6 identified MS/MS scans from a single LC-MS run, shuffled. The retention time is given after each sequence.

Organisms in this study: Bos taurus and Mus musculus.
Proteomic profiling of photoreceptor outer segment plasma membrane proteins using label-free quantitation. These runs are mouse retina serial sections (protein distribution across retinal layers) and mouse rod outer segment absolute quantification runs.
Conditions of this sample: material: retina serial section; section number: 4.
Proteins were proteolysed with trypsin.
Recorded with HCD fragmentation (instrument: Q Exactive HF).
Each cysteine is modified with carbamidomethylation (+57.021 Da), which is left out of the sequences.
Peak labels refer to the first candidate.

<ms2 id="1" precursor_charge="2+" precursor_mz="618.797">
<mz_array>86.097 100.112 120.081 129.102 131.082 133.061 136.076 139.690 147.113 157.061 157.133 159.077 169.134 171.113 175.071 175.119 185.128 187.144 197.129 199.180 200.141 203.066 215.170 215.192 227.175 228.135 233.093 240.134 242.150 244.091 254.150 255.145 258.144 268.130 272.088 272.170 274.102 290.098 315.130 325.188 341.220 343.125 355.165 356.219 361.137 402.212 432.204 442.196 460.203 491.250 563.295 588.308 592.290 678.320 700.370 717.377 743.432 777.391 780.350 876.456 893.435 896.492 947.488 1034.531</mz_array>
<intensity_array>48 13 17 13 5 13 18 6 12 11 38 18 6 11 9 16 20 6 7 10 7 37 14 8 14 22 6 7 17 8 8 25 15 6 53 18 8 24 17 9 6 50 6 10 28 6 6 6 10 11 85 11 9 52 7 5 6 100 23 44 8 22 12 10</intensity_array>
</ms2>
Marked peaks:
175.119  y1 +R
272.170  y2 +P
563.295  y5 +GSF
678.320  y6 +D
777.391  y7 +V
876.456  y8 +V
947.488  y9 +A
1034.531  y10 +S
203.066  b2 +SD
290.098  b3 +S
361.137  b4 +A
460.203  b5 +V
255.145  y2-NH3
402.212  y3-NH3
272.088  b3-H2O
343.125  b4-H2O
442.196  b5-H2O
175.071  a2
131.082  internal-SA-CO
159.077  internal-SA
171.113  internal-AV
240.134  internal-SAV-H2O
258.144  internal-SAV
274.102  internal-DSA
120.081  Imm-F
Top candidate: SDSAVVDGSFPR (prob. 99%)
RT (min): 48.2

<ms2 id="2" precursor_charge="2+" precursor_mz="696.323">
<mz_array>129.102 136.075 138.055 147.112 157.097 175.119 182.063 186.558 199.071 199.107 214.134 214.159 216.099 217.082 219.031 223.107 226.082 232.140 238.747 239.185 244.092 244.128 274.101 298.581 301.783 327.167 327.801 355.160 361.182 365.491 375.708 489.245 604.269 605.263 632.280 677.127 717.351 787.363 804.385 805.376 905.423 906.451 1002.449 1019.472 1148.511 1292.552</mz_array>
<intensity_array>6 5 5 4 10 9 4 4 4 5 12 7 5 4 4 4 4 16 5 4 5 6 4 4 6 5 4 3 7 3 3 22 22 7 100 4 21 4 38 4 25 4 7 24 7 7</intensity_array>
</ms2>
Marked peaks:
175.119  y1 +R
232.140  y2 +G
361.182  y3 +E
489.245  y4 +Q
604.269  y5 +D
717.351  y6 +L
804.385  y7 +S
905.423  y8 +T
1019.472  y9 +N
1148.511  y10 +E
1292.552  y12 +GS
157.097  b2 +VG
244.128  b3 +S
787.363  y7-NH3
1002.449  y9-NH3
355.160  b4-H2O
129.102  a2
199.071  internal-SE-H2O
216.099  internal-NT
217.082  internal-SE
226.082  internal-EN-H2O
244.092  internal-EN
274.101  internal-GSE
Top candidate: VGSENTSLDQEGR (prob. 99%)
RT (min): 27.9

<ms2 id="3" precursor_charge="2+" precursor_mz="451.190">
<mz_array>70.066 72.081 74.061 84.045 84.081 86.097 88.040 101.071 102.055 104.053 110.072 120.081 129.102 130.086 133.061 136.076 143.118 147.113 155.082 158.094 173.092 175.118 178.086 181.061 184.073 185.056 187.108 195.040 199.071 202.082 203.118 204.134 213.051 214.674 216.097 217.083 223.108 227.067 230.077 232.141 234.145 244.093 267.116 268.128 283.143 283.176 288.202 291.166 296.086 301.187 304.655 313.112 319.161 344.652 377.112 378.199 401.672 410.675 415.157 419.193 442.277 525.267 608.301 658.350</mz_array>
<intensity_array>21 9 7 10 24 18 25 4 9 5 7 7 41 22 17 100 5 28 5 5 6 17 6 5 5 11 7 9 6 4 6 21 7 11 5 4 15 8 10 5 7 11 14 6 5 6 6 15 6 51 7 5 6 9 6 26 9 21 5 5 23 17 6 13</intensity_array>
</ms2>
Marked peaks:
147.113  y1 +K
234.145  y2 +S
291.166  y3 +G
378.199  y4 +S
525.267  y5 +F
230.077  b2 +DN
377.112  b3 +M(+15.99)
129.102  y1-H2O
130.086  y1-NH3
608.301  y6-CH4SO
213.051  b2-NH3
313.112  b3-CH4SO
88.040  a1
202.082  a2
419.193  p-CH4SO 2+
84.081  Imm-K-NH3
104.053  Imm-M
120.081  Imm-F
Top candidate: DNM(+15.99)FSGSK (prob. 99%)
RT (min): 25.0

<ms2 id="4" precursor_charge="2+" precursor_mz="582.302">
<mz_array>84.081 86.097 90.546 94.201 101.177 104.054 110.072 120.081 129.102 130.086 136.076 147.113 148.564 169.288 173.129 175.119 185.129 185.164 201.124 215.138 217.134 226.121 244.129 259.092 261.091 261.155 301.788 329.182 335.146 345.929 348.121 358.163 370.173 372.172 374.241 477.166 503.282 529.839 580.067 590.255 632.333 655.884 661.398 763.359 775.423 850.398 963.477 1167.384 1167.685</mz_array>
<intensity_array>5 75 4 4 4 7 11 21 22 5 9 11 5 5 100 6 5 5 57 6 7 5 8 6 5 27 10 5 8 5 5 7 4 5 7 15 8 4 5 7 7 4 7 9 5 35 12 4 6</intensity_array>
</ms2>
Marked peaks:
147.113  y1 +K
261.155  y2 +N
374.241  y3 +I
503.282  y4 +E
632.333  y5 +E
763.359  y6 +M
850.398  y7 +S
963.477  y8 +I
201.124  b2 +SL
129.102  y1-H2O
130.086  y1-NH3
244.129  y2-NH3
173.129  a2
259.092  internal-EE
261.091  internal-ME
348.121  internal-SME
477.166  internal-SMEE
84.081  Imm-K-NH3
86.097  Imm-L/I
104.054  Imm-M
Top candidate: SLISMEEINK (prob. 99%)
RT (min): 59.8

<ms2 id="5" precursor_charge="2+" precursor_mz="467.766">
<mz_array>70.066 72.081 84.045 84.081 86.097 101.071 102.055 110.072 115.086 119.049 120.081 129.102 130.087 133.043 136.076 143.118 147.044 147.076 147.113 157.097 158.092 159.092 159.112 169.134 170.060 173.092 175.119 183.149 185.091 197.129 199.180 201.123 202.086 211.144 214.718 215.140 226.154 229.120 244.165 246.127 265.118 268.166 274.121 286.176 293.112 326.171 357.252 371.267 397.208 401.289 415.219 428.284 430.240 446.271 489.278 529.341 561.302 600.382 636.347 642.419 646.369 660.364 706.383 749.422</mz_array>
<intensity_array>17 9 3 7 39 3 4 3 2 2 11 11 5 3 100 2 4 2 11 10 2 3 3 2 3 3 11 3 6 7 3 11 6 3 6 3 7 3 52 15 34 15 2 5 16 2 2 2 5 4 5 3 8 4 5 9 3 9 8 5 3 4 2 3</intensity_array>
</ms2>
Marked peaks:
147.113  y1 +K
244.165  y2 +P
357.252  y3 +I
428.284  y4 +A
529.341  y5 +T
642.419  y6 +I
293.112  b2 +YE
129.102  y1-H2O
130.087  y1-NH3
226.154  y2-H2O
265.118  a2
173.092  internal-TA
183.149  internal-IP-CO
197.129  internal-IT-H2O
211.144  internal-IP
215.140  internal-IT
268.166  internal-ITA-H2O
286.176  internal-ITA
415.219  internal-EITA
70.066  Imm-P
84.045  Imm-E-H2O
84.081  Imm-K-NH3
86.097  Imm-L/I
102.055  Imm-E
136.076  Imm-Y
Top candidate: YEITAIPK (prob. 99%)
RT (min): 52.8

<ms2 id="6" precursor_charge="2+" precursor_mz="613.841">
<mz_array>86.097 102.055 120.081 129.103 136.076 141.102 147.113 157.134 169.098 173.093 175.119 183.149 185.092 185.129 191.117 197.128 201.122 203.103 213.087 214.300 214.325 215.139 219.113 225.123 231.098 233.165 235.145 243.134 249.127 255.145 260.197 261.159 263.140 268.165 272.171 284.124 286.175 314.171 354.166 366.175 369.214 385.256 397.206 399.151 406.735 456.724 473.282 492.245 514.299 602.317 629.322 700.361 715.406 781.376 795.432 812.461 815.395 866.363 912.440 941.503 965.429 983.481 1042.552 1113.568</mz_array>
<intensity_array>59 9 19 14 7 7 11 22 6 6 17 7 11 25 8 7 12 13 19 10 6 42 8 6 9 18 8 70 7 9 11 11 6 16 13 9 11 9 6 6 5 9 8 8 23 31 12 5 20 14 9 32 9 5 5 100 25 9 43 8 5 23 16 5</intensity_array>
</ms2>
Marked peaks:
175.119  y1 +R
473.282  y4 +QAV
602.317  y5 +E
715.406  y6 +L
812.461  y7 +P
406.735  y7 2+
941.503  y8 +E
1042.552  y9 +T
185.129  b2 +LA
286.175  b3 +T
795.432  y7-NH3
268.165  b3-H2O
397.206  b4-H2O
157.134  a2
86.097  Imm-L/I
102.055  Imm-E
Top candidate: LATEPLEQAVR (prob. 99%)
Apparently also in the isolation window: LEAPDADELPR (2+), giving b2 243.134, y2 272.171, b3 314.171, y3 385.256, y4 514.299, y5 629.322, y6 700.361, y8 912.440, y9 983.481
RT (min): 52.8